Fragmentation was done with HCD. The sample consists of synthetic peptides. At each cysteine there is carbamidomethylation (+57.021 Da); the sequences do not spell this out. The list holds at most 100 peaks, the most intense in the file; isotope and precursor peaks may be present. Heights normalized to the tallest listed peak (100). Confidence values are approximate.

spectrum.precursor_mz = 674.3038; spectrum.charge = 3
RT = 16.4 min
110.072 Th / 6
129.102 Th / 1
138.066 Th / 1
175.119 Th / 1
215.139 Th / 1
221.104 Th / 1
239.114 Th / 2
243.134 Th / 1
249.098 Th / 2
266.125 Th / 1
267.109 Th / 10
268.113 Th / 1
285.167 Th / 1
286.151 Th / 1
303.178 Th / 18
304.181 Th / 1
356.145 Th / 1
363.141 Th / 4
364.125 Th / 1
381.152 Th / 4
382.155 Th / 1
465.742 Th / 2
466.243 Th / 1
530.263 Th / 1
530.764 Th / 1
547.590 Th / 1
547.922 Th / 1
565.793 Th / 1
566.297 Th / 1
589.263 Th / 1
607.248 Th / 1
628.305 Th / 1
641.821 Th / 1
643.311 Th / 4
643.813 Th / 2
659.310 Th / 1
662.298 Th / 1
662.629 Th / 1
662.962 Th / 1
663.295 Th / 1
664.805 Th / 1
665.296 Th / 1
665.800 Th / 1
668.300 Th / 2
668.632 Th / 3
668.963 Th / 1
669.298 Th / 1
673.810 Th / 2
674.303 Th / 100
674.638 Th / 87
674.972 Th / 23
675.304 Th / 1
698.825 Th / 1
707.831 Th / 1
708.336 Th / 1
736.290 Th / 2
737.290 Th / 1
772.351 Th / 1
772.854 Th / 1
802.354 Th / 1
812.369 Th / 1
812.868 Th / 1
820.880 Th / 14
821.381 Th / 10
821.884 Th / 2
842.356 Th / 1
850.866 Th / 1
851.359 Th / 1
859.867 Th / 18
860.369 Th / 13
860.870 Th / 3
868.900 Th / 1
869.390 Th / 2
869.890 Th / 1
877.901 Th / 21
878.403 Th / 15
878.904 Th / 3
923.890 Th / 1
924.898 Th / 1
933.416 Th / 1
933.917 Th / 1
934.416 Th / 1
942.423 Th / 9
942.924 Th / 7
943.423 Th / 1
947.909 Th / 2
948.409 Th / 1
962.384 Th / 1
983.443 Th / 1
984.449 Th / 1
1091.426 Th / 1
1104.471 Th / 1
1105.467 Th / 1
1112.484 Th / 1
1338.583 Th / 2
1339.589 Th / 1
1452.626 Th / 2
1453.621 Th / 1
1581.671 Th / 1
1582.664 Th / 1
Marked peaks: y(1) (175.12), y(2) (303.18), y(7)++ (465.74), y(8)++ (530.26), y(10)++ (643.31), y(11)++ (707.83), y(12)++ (772.35), y(13)++ (820.88), y(13)+++ (547.59), y(14)++ (877.90), y(15)++ (942.42), b(2) (267.11), b(3) (381.15), b(5) (607.25), b(6) (736.29), b(8) (962.38), b(9) (1091.43), b(13)++ (802.35), b(14)++ (859.87), b(15)++ (923.89), y(2)-H2O (285.17), y(2)-NH3 (286.15), y(11)-H2O++ (698.83), y(13)-NH3++ (812.37), y(14)-H2O++ (868.90), y(14)-NH3++ (869.39), y(15)-H2O++ (933.42), b(2)-H2O (249.10), b(3)-H2O (363.14), b(3)-NH3 (364.13), b(11)-NH3++ (665.30), b(14)-H2O++ (850.87), b(14)-NH3++ (851.36), a(2) (239.11), prec-H2O+++ (668.30), prec-NH3+++ (668.63), prec+++ (674.30), internal PEE (356.15), imm(H) (110.07), b(2) iso1 (268.11), y(2) iso1 (304.18), b(3) iso1 (382.16), y(7)++ iso1 (466.24), y(8)++ iso1 (530.76), y(13)+++ iso1 (547.92), y(10)++ iso1 (643.81), b(11)-NH3++ iso1 (665.80), prec-NH3+++ iso1 (668.96), prec-NH3+++ iso2 (669.30), prec+++ iso1 (674.64), prec+++ iso2 (674.97), prec+++ iso3 (675.30), y(11)++ iso1 (708.34), b(6) iso1 (737.29), y(12)++ iso1 (772.85), y(13)-NH3++ iso1 (812.87), y(13)++ iso1 (821.38), y(13)++ iso2 (821.88), b(14)++ iso1 (860.37), b(14)++ iso2 (860.87), y(14)-NH3++ iso1 (869.89), y(14)++ iso1 (878.40), y(14)++ iso2 (878.90), y(15)-H2O++ iso1 (933.92), y(15)-H2O++ iso2 (934.42), y(15)++ iso1 (942.92), y(15)++ iso2 (943.42)
Likeliest peptide: HENPEEPEEVREQDQR
Estimated confidence: very high, 99%
PTMs: none
Calculated monoisotopic mass: 2019.8882 Da
Order taken from the database: P7-E8, V10-Q13